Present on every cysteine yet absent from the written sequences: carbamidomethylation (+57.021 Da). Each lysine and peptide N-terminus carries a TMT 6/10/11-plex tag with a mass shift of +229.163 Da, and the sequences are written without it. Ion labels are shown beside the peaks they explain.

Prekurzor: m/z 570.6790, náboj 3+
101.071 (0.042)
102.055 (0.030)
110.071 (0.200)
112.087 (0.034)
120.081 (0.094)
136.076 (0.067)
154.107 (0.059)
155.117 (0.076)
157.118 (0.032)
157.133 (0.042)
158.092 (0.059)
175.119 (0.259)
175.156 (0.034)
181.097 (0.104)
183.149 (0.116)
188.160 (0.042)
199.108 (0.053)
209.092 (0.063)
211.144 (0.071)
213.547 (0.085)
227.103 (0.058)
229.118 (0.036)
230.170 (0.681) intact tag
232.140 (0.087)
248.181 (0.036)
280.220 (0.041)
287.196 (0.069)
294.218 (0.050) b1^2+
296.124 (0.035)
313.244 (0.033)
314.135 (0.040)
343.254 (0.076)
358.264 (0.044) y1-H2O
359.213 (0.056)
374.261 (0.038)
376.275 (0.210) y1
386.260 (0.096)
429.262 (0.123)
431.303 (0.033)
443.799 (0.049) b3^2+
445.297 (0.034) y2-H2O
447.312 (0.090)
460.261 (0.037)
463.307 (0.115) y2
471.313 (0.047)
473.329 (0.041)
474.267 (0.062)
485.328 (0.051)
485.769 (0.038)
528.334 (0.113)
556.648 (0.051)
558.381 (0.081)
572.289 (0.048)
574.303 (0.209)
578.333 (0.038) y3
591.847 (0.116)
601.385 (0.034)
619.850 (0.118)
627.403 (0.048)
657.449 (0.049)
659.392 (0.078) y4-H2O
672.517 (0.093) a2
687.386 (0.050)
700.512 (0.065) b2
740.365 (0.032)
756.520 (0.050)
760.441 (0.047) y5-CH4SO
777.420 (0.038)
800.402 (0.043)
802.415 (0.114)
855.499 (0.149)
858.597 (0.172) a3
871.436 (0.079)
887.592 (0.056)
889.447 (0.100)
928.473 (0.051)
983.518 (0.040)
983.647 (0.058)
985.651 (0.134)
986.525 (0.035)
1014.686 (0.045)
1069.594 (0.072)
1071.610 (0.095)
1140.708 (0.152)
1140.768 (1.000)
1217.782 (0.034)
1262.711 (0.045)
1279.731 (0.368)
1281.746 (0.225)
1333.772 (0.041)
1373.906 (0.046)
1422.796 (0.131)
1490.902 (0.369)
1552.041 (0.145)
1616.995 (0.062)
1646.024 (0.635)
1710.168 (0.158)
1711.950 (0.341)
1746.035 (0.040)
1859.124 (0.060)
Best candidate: KIWM[Oxidation]VDSK - 90%
Calculated monoisotopic mass: 1709.0154 Da
Precursor error: -0.2 ppm
Backbone bonds with an ion: 6 of 7
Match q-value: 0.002
Organism: Homo sapiens
Residues the ladder does not order: M4-V5

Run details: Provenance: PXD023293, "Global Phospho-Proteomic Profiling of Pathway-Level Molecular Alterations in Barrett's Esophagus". The sample derives from Homo sapiens. Sample conditions: material: esophageal biopsy; multiplexed: Barrett's esophagus, paired adjacent normal and non-Barrett's control biopsies. Digestion of the proteins employed trypsin. What were the spectra measured on? Q Exactive HF-X. Fragment peaks have been charge-reduced to 1+ wherever their charge could be determined.